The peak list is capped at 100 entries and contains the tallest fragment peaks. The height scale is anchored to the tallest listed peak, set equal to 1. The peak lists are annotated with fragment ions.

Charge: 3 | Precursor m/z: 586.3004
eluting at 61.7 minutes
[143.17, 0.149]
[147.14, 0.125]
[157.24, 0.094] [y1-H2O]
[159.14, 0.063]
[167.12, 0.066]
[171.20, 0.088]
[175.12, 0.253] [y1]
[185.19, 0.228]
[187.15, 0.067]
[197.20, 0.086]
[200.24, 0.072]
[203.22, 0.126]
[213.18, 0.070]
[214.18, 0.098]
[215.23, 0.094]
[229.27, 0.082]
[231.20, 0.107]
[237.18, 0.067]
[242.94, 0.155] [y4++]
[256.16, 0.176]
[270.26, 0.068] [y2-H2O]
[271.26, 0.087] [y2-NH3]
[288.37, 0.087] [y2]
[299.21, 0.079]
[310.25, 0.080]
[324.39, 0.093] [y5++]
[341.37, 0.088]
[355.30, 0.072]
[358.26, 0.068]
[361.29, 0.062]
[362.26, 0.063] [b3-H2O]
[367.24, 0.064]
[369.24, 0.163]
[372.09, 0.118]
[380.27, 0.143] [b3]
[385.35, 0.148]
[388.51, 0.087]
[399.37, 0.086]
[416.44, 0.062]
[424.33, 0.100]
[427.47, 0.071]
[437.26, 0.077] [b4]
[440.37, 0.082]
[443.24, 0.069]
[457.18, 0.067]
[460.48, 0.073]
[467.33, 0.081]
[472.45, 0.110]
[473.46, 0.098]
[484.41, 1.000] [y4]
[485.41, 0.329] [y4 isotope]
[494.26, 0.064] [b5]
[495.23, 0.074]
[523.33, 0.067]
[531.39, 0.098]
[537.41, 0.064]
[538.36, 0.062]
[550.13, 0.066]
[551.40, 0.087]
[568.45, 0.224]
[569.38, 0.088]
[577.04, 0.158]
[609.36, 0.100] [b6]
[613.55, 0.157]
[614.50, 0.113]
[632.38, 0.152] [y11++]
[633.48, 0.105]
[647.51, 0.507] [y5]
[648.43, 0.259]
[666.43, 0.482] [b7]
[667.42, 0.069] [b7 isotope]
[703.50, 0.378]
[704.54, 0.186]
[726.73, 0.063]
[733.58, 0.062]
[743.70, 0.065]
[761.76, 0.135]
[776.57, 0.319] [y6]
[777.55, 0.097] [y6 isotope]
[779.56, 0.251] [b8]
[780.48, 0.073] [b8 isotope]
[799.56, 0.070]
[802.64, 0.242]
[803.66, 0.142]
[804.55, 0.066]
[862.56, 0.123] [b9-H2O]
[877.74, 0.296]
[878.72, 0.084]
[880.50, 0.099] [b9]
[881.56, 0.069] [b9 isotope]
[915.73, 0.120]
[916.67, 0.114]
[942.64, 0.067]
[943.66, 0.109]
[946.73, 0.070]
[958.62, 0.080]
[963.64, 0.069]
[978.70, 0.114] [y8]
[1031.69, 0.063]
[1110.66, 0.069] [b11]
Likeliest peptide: EIHGGN(deam)GITTEYPVIR
Certainty: highly likely, 95%
Molecular formula: C77H121N21O26; Calculated mass: 1755.8792 Da; Error: +0.1 ppm; Explained intensity: 39%; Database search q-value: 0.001; Source protein: glutaryl-CoA dehydrogenase (ETF) (DR_A0337, Q9RYH6); Position in protein: 338-353

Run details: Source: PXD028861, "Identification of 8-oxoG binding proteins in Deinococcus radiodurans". Biological source: Deinococcus radiodurans R1 = ATCC 13939 = DSM 20539. Experimental condition: strain: R1 (ATCC 13939); material: whole-cell lysate; genotype: wild type; treatment: 8-oxoG-modified RNA bait; medium: TGY; time: harvested at OD600 0.8; extract: RNA affinity pull-down eluate. Proteins were cut into peptides with trypsin. Peptide fragmentation: HCD. Fragment tolerance: 0.5 m/z.